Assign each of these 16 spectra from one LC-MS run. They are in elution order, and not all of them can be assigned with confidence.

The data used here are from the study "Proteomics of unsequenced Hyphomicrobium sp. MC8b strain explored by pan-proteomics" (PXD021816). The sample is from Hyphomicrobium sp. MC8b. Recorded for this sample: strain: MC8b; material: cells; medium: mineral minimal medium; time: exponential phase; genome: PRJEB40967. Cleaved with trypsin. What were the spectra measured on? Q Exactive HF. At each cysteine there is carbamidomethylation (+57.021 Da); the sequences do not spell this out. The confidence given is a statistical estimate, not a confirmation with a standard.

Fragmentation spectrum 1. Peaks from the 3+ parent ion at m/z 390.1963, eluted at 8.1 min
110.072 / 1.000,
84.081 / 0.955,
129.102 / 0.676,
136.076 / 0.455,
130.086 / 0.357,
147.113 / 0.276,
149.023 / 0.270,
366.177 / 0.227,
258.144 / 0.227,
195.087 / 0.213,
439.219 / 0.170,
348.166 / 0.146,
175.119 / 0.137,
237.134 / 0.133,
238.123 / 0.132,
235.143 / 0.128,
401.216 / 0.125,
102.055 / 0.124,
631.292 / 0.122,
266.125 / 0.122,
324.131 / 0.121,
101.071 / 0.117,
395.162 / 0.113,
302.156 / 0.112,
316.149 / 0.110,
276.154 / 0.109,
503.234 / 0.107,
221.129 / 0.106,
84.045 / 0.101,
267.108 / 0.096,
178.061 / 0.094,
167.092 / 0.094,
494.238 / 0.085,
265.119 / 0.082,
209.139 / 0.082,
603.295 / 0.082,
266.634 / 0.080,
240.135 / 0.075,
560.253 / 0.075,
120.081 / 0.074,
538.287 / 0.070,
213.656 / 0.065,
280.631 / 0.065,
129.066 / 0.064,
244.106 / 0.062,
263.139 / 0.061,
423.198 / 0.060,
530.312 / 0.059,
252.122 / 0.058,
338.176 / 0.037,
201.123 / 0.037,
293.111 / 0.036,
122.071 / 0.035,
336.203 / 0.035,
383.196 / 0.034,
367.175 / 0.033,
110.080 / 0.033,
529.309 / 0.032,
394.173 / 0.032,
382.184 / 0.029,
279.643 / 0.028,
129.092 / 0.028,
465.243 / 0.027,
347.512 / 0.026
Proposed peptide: no peptide assigned
Measured neutral mass: 1167.567 Da

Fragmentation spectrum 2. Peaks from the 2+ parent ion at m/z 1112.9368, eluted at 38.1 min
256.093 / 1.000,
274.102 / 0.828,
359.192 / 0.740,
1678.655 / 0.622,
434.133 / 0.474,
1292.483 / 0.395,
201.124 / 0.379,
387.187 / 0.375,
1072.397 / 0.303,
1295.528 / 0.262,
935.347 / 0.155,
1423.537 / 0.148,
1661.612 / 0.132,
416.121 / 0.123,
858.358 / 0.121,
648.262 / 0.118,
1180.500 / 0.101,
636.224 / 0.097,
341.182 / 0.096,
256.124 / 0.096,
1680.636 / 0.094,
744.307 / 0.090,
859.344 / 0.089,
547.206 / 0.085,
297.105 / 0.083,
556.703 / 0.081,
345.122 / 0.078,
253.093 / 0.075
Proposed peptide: GTDICPSAMGYHNQGHDSYD [0.90]
Modified residues: only the fixed ones
Bonds covered: 9 of 19
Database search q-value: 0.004
Measured neutral mass: 2223.859 Da
Assignments:
297.105  y2
636.224  y5
935.347  y8
1072.397  y9
1292.483  y11
1423.537  y12
1678.655  y15
274.102  b3
387.187  b4
1661.612  y15-NH3
256.093  b3-H2O
359.192  a4
253.093  internal-HD
345.122  internal-CPS

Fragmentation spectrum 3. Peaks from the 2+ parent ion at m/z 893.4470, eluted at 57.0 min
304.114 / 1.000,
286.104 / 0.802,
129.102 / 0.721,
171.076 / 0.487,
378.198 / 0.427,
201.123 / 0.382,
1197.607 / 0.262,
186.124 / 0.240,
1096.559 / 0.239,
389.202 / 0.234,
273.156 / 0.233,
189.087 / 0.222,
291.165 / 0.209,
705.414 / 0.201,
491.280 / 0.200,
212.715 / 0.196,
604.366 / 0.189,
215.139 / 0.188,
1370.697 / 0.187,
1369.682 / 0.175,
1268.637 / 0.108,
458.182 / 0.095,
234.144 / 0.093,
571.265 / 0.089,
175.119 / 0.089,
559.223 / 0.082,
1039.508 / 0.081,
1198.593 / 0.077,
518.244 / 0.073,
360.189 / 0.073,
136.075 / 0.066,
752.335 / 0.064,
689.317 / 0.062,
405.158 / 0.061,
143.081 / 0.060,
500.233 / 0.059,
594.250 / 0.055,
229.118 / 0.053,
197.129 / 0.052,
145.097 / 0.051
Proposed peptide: STDITATGGNYTLLSGKS [0.99]
Modified residues: none
Bonds covered: 12 of 17
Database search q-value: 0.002
Measured neutral mass: 1784.879 Da
Assignments:
234.144  y2
291.165  y3
378.198  y4
491.280  y5
604.366  y6
705.414  y7
1096.559  y11
1197.607  y12
1268.637  y13
1369.682  y14
189.087  b2
304.114  b3
518.244  b5
273.156  y3-H2O
360.189  y4-H2O
171.076  b2-H2O
286.104  b3-H2O
500.233  b5-H2O
571.265  b6-H2O
186.124  internal-GK
197.129  internal-IT-H2O
201.123  internal-LS
215.139  internal-IT
229.118  internal-DI
136.075  imm Y
1370.697  y14 iso1

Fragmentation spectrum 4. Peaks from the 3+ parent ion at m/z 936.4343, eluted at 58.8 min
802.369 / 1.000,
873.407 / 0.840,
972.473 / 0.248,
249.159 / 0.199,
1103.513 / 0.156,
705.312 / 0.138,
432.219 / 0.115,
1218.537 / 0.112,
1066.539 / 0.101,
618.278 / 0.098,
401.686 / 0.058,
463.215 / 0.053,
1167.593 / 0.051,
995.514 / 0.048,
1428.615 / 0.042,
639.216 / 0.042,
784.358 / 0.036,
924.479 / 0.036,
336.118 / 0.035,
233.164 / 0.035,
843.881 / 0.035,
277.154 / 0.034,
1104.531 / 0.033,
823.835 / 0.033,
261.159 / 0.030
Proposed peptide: IYGEVK[Methyl]GYAATSDGYDMVAPSGEGAER [0.75]; IYGE[Methyl]VKGYAATSDGYDMVAPSGEGAER [0.10]; something else [0.15]
Measured neutral mass: 2806.281 Da
Assignments, assuming the first:
432.219  y4
618.278  y6
705.312  y7
802.369  y8
401.686  y8^2
873.407  y9
972.473  y10
1103.513  y11
1218.537  y12
277.154  b2
463.215  b4
924.479  b8
995.514  b9
1066.539  b10
1167.593  b11
784.358  y8-H2O
843.881  b16-H2O^2
249.159  a2
336.118  internal-DGY

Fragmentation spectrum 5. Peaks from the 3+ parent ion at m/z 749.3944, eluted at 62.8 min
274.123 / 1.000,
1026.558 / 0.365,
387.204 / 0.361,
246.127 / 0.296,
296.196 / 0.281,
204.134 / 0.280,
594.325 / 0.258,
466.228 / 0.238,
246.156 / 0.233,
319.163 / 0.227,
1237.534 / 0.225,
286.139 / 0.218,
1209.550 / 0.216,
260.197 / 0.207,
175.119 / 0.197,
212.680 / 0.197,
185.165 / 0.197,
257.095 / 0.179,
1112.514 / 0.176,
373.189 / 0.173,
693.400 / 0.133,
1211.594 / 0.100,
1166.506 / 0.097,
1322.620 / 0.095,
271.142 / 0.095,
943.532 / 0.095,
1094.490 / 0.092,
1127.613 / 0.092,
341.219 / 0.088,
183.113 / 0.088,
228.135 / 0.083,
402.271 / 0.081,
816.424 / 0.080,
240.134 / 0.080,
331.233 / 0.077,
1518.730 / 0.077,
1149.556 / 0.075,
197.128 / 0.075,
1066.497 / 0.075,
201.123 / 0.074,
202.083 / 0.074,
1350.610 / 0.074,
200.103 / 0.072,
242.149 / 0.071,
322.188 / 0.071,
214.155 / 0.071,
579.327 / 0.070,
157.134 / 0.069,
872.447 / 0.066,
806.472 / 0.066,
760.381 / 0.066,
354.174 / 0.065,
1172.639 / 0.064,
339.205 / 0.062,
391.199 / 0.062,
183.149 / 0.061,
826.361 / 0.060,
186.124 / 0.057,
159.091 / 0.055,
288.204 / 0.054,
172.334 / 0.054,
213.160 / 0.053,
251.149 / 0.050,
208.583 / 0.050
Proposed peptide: LCLVQLSSGDGTAHLVKFDGK selected as M+1 [0.99]
Modified residues: only the fixed ones
Bonds covered: 12 of 20
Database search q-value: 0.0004
Measured neutral mass: 2245.161 Da (M+1 peak)
Assignments:
204.134  y2
319.163  y3
466.228  y4
594.325  y5
693.400  y6
806.472  y7
943.532  y8
1172.639  y11
1518.730  y15
816.424  y16^2
274.123  b2
387.204  b3
186.124  y2-H2O
246.127  a2
322.188  internal-AHL
341.219  internal-LVQ
373.189  internal-CLV
391.199  internal-KFD

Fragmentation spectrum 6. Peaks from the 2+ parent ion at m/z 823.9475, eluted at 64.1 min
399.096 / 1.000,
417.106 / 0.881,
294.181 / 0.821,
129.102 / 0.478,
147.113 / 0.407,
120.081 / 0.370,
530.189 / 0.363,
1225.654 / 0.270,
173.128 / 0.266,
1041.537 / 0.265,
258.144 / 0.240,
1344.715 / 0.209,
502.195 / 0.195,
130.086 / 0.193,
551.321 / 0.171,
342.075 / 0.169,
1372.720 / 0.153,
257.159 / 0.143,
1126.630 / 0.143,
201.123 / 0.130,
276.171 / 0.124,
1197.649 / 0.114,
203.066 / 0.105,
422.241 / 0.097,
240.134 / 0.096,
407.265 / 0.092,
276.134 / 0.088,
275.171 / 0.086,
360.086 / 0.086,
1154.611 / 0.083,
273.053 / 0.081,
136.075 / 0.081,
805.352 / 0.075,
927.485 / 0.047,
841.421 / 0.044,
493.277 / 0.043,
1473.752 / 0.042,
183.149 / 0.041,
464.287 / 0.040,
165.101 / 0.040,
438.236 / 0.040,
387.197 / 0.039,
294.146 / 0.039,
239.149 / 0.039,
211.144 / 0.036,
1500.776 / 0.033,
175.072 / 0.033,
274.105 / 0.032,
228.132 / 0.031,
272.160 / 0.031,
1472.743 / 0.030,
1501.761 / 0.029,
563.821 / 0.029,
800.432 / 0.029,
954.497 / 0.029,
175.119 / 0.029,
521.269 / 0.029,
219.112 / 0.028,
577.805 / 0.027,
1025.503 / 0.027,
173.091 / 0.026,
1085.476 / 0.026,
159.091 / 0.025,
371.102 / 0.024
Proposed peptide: no confident match
Measured neutral mass: 1645.880 Da

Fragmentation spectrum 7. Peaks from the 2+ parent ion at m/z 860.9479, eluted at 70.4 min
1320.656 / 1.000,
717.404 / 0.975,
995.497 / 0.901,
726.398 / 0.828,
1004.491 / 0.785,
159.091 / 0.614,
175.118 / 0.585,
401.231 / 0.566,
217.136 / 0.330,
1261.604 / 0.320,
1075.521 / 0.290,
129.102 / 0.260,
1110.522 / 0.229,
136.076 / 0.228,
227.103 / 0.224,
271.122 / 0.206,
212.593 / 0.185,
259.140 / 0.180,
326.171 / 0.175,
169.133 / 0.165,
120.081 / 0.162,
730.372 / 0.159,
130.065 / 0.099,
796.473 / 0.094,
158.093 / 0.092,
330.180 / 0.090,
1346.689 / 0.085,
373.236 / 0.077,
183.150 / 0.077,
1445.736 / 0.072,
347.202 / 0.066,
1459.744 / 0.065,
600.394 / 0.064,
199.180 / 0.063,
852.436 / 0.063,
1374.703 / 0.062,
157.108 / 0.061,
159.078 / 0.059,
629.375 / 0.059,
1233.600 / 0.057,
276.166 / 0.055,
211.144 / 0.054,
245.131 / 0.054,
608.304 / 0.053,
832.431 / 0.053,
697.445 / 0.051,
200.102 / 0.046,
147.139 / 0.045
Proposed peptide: unassigned
Measured neutral mass: 1719.881 Da

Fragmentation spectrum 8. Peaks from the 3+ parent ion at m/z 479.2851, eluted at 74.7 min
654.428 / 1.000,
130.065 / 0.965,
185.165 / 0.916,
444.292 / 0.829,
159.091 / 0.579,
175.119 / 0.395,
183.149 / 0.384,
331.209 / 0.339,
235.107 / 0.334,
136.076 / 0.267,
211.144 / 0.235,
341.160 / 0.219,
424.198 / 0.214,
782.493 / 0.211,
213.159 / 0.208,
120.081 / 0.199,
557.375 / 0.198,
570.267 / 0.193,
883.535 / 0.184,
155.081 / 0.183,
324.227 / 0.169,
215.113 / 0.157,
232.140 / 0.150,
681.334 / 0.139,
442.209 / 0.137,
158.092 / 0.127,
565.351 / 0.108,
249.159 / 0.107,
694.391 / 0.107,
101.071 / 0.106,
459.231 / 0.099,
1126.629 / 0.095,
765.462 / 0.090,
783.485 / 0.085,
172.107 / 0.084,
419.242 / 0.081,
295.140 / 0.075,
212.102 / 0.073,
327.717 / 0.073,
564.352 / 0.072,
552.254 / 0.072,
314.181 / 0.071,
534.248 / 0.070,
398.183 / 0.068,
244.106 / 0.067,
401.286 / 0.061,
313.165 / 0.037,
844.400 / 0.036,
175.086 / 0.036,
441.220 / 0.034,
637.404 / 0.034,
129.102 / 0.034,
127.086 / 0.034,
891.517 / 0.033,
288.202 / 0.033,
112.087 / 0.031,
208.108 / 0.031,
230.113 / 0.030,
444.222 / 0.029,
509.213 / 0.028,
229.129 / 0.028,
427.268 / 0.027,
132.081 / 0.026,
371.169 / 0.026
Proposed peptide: not identified
Measured neutral mass: 1434.833 Da

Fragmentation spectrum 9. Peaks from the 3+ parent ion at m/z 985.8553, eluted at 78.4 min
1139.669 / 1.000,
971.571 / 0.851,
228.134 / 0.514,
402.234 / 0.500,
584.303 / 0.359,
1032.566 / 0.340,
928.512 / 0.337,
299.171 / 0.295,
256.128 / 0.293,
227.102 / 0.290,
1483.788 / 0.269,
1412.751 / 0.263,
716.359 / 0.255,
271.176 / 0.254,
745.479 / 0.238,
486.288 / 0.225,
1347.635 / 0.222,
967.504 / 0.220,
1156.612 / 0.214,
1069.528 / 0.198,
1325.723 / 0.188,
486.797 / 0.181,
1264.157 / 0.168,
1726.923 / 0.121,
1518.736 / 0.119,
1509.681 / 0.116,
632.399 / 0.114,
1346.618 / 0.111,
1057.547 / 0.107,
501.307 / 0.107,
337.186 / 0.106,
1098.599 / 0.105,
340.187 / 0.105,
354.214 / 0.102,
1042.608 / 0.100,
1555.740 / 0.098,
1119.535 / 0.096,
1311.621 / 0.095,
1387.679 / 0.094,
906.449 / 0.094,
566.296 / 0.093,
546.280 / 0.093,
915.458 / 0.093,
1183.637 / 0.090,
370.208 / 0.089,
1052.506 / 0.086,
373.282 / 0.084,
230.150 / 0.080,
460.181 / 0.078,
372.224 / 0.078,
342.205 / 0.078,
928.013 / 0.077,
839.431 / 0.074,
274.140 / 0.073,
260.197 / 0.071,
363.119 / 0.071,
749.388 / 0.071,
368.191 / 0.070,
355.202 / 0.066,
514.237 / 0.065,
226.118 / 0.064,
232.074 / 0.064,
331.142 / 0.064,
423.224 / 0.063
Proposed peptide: unidentified
Measured neutral mass: 2954.544 Da

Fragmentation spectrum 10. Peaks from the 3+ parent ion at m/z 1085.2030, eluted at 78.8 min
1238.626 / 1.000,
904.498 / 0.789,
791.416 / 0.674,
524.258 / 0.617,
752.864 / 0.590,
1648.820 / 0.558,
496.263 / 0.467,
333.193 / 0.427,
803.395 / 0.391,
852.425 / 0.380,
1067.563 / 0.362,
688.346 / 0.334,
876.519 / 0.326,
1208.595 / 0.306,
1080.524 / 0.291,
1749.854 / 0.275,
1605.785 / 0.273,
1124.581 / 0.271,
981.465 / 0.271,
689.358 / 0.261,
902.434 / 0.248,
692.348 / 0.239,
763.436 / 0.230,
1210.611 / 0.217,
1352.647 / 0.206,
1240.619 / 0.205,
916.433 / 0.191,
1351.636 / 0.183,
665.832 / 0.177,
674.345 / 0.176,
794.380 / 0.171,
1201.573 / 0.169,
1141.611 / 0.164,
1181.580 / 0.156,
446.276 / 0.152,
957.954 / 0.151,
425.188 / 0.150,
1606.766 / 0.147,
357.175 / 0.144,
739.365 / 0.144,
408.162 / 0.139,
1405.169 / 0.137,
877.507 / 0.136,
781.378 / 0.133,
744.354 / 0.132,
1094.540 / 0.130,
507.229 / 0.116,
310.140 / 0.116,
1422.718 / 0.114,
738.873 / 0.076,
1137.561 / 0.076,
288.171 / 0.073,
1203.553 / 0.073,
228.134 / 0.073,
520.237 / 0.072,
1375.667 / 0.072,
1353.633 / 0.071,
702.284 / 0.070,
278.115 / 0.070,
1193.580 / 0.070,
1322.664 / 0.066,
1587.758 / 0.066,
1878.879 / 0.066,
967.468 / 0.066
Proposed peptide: RD[Dehydrated]GNVPAVIYGNHETPETINLEYNELWK [0.85]; something else [0.15]
Modified residues: dehydration on D2
Bonds covered: 19 of 27
Measured neutral mass: 3252.587 Da
Assignments:
333.193  y2
446.276  y3
689.358  y5
852.425  y6
981.465  y7
1094.540  y8
1208.595  y9
1422.718  y11
1648.820  y13
1749.854  y14
425.188  b4
524.258  b5
692.348  b7
791.416  b8
904.498  b9
1067.563  b10
1124.581  b11
1238.626  b12
1375.667  b13
688.346  b13^2
752.864  b14^2
1605.785  b15
803.395  b15^2
916.433  b17^2
1080.524  b20^2
1201.573  b22^2
408.162  b4-NH3
507.229  b5-NH3
674.345  b7-H2O
744.354  b14-NH3^2
1587.758  b15-H2O
794.380  b15-H2O^2
957.954  b18-H2O^2
496.263  a5
228.134  internal-IN
278.115  internal-YN
357.175  internal-NLE
520.237  internal-NLEY

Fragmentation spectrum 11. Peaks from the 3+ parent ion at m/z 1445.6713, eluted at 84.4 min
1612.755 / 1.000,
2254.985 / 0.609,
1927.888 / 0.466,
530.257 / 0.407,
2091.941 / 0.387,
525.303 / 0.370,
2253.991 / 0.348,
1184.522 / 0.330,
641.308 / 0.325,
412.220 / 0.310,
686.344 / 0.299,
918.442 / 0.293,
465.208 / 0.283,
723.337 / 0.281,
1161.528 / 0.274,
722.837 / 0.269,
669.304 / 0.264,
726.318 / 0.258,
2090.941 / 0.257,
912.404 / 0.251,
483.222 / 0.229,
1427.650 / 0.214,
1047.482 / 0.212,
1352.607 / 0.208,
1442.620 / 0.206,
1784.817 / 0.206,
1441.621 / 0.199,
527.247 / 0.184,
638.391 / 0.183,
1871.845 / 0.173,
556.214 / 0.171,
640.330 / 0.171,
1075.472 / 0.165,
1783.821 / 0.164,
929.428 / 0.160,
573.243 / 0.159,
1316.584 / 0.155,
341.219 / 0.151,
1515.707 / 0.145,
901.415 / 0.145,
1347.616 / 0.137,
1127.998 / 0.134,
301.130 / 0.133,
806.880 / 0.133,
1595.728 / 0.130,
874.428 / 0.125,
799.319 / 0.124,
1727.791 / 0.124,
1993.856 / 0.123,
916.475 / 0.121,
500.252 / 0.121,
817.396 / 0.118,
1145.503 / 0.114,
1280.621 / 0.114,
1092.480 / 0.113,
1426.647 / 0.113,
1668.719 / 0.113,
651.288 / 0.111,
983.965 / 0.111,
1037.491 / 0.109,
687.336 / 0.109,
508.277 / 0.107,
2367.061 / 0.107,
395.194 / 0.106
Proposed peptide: IGGGTNWGWYAYDP[Oxidation]AVNLIYYGTGNPAPWNETMRPGDNK selected as M+3 [0.90]
Modified residues: oxidation on P14
Bonds covered: 15 of 38
Measured neutral mass: 4333.992 Da (M+3 peak)
Assignments:
530.257  y5
686.344  y6
817.396  y7
918.442  y8
1047.482  y9
1161.528  y10
1347.616  y11
722.837  y12^2
1515.707  y13
1612.755  y14
806.880  y14^2
1783.821  y16
500.252  b6
929.428  b9
1092.480  b10
1441.621  b13
901.415  y8-NH3
1426.647  y12-H2O
1427.650  y12-NH3
1595.728  y14-NH3
483.222  b6-NH3
669.304  b7-NH3
726.318  b8-NH3
912.404  b9-NH3
1075.472  b10-NH3
1145.503  b11-H2O
301.130  internal-NW
341.219  internal-NLI
723.337  y12^2 iso1
1442.620  b13 iso1
1784.817  y16 iso1

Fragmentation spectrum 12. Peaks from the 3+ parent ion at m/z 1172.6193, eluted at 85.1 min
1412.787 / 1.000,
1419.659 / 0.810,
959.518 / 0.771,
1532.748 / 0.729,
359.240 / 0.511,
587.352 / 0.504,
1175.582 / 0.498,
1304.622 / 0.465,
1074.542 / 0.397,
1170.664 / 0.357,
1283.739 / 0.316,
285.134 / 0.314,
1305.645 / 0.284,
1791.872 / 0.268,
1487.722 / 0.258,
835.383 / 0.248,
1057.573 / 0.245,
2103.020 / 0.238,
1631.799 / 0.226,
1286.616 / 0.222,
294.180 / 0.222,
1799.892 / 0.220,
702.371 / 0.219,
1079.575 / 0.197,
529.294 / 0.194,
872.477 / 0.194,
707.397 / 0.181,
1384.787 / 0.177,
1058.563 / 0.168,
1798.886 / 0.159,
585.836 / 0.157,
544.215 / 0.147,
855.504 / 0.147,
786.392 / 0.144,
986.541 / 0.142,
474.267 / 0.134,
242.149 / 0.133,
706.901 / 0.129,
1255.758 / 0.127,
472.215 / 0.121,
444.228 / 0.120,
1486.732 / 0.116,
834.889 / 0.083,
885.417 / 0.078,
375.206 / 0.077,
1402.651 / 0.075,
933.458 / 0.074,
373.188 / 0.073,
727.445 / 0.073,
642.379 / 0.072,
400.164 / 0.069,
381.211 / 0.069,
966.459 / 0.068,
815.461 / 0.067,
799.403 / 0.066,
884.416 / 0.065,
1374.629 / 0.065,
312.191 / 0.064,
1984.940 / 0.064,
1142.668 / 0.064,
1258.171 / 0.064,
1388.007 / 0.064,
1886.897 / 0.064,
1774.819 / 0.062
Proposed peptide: KRSEILQMALLEPTLCVLDETDSGLDIDALR selected as M+1 [0.90]
Modified residues: only the fixed ones
Bonds covered: 20 of 30
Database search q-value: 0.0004
Measured neutral mass: 3514.836 Da (M+1 peak)
Assignments:
359.240  y3
474.267  y4
587.352  y5
294.180  y5^2
702.371  y6
815.461  y7
872.477  y8
959.518  y9
1074.542  y10
1175.582  y11
1304.622  y12
1419.659  y13
1532.748  y14
1631.799  y15
2103.020  y19
727.445  b6
855.504  b7
986.541  b8
1057.573  b9
529.294  b9^2
1170.664  b10
585.836  b10^2
1283.739  b11
642.379  b11^2
1412.787  b12
706.901  b12^2
1286.616  y12-H2O
1402.651  y13-NH3
1774.819  y16-NH3
1886.897  y17-H2O
1142.668  a10
1255.758  a11
1384.787  a12
242.149  internal-LQ
312.191  internal-PTL
373.188  internal-LQM
444.228  internal-LQMA
707.397  b12^2 iso1

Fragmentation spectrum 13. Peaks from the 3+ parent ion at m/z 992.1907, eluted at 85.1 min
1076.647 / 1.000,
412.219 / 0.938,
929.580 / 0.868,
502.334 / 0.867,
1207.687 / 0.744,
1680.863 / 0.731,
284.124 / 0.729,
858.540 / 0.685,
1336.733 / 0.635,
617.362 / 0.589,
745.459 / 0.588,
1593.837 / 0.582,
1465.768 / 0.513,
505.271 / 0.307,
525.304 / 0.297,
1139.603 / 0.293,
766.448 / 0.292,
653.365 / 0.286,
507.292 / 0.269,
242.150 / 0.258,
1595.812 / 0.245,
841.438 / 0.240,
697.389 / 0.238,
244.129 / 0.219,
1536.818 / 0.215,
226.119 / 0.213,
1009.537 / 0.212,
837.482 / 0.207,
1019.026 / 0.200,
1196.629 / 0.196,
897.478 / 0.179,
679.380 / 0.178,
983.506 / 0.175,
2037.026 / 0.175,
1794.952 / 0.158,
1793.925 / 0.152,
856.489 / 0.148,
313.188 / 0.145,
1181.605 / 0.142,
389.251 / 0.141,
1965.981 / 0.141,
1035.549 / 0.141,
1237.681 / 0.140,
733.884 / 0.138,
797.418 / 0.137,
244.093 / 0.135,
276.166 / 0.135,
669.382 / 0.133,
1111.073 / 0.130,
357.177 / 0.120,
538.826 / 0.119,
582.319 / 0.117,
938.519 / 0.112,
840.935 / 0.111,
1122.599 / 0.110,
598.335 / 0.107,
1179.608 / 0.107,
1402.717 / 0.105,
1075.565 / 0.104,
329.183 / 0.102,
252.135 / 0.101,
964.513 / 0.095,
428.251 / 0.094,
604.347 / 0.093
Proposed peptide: AAP[Oxidation]AEKIGAIAGDLAGAEEM[Oxidation]FALKDLLTR [0.65]; something else [0.35]
Measured neutral mass: 2973.550 Da
Assignments:
276.166  y2
389.251  y3
502.334  y4
617.362  y5
745.459  y6
858.540  y7
929.580  y8
1076.647  y9
538.826  y9^2
1680.863  y15
840.935  y15^2
1793.925  y16
897.478  y16^2
1965.981  y18
983.506  y18^2
2037.026  y19
1019.026  y19^2
1075.565  y20^2
1111.073  y21^2
1139.603  y22^2
697.389  b7
938.519  b10
1181.605  b13
1179.608  b24^2
679.380  b7-H2O
242.150  internal-IGA
244.093  internal-AGD
244.129  internal-KD
313.188  internal-GAIA
329.183  internal-AEK
357.177  internal-IAGD
428.251  internal-EKIG

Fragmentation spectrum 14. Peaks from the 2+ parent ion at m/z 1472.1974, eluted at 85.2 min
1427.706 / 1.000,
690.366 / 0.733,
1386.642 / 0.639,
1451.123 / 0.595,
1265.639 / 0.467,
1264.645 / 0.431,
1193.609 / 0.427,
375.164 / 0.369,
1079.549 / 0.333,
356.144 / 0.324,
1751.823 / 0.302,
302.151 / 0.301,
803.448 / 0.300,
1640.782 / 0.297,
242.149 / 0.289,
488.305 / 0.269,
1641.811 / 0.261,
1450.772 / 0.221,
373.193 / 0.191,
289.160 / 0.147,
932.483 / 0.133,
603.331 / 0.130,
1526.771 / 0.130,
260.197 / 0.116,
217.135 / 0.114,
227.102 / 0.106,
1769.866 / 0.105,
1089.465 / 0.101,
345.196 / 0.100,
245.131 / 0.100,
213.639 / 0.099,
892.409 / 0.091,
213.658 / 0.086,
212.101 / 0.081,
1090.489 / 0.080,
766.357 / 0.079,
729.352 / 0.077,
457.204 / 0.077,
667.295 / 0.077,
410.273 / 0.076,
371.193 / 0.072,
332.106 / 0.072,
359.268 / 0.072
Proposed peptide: MLAALEDDDDVQNVFANFEISDEVLK selected as M+3 [0.70]; MLAALEDDDDVQN[Deamidated]VFANFEISDEVLK selected as M+2 [0.15]; something else [0.15]
Measured neutral mass: 2942.380 Da (M+3 peak)
Assignments, assuming the first:
260.197  y2
359.268  y3
488.305  y4
603.331  y5
690.366  y6
803.448  y7
932.483  y8
1079.549  y9
1193.609  y10
1264.645  y11
245.131  b2
1090.489  y19-NH3^2
217.135  a2
332.106  internal-SDE
457.204  internal-DVQN
1265.639  y11 iso1

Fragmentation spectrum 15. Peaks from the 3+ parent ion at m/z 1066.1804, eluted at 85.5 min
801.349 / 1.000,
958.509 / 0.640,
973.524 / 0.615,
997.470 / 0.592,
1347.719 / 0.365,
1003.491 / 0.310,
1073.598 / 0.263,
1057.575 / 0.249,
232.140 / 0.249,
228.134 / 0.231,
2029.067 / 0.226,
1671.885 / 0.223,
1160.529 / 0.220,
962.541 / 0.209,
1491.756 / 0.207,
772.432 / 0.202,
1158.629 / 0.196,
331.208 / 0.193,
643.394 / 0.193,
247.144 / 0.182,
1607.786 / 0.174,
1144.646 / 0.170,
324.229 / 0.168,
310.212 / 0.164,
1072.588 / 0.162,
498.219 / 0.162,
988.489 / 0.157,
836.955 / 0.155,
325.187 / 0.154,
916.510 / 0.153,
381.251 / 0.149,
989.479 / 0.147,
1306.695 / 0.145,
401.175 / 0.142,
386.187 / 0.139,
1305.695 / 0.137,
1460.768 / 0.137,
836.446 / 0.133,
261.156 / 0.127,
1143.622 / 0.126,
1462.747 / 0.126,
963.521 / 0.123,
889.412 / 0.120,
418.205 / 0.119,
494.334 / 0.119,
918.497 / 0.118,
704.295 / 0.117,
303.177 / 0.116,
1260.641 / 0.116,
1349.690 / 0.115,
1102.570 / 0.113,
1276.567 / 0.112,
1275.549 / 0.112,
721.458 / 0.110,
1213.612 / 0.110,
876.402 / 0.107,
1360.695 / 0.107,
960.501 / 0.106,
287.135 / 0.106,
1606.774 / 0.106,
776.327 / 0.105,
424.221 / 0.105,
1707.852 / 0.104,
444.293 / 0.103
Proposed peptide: LNIPIVAIVDTNCDPDGIDYPVPGNDDAGR selected as M+1 [0.80]; LNIPIVAIVDTN[Deamidated]CDPDGIDYPVPGNDDAGR [0.10]
Measured neutral mass: 3195.519 Da (M+1 peak)
Assignments, assuming the first:
232.140  y2
303.177  y3
418.205  y4
704.295  y7
801.349  y8
401.175  y8^2
997.470  y10
1160.529  y11
1275.549  y12
228.134  b2
721.458  b7
310.212  internal-PIV
324.229  internal-IPI
325.187  internal-NIP
381.251  internal-PIVA
494.334  internal-PIVAI
498.219  internal-PDGID

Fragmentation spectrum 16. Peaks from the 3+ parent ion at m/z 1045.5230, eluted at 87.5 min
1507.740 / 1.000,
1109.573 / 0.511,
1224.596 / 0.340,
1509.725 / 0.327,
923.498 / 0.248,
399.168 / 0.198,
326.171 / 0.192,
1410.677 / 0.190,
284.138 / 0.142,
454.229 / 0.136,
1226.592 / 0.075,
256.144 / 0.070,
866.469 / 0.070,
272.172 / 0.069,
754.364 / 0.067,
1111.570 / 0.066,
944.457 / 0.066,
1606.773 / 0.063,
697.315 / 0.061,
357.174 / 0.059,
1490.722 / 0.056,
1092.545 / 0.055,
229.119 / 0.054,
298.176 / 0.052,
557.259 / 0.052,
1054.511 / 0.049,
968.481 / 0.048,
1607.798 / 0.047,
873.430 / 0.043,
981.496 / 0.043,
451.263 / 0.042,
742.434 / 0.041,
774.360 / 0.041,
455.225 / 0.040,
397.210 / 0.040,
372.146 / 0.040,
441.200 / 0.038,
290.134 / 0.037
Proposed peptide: NLPDIQAGDGKVWMVPWDWGNTSILYR selected as M+3 [0.80]; N[Deamidated]LPDIQAGDGKVWMVPWDWGNTSILYR selected as M+2 [0.10]
Measured neutral mass: 3133.547 Da (M+3 peak)
Assignments, assuming the first:
451.263  y3
866.469  y7
923.498  y8
1224.596  y10
1410.677  y11
1507.740  y12
754.364  y12^2
1606.773  y13
1109.573  b11
1490.722  y12-NH3
1092.545  b11-NH3
1607.798  b15-NH3
229.119  internal-DI
256.144  internal-PW-CO
284.138  internal-PW
326.171  internal-LPD
357.174  internal-DIQ
399.168  internal-PWD
454.229  internal-PDIQ